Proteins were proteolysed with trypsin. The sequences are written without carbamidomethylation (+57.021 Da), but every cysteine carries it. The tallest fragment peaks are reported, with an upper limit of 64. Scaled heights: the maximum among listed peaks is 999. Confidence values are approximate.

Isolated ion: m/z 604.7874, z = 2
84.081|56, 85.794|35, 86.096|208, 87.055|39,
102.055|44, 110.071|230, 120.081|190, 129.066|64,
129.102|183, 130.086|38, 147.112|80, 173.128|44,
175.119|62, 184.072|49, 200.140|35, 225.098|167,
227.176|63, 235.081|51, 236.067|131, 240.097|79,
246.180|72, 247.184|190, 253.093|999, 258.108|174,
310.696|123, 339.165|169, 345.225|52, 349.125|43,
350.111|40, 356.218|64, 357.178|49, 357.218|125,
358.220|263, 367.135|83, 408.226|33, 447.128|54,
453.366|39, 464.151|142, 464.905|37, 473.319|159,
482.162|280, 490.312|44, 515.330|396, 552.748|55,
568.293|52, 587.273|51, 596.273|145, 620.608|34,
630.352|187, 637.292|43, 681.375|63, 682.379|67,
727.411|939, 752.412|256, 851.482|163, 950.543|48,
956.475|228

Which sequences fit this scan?
DHNDPN[Deamidated]GLVAR
Reliability: 0.99

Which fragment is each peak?
Imm-L/I: 86.10
Imm-N: 87.06
Imm-H: 110.07
y1: 175.12
a2: 225.10
b2-H2O: 235.08
b2: 253.09
y3: 345.23
b3-H2O: 349.13
b3-NH3: 350.11
b3: 367.14
b4-H2O: 464.15
b4: 482.16
y5: 515.33
parent-NH3²⁺: 596.27
y6: 630.35
y7: 727.41
y9: 956.48

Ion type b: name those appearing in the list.
b2, b3 and b4.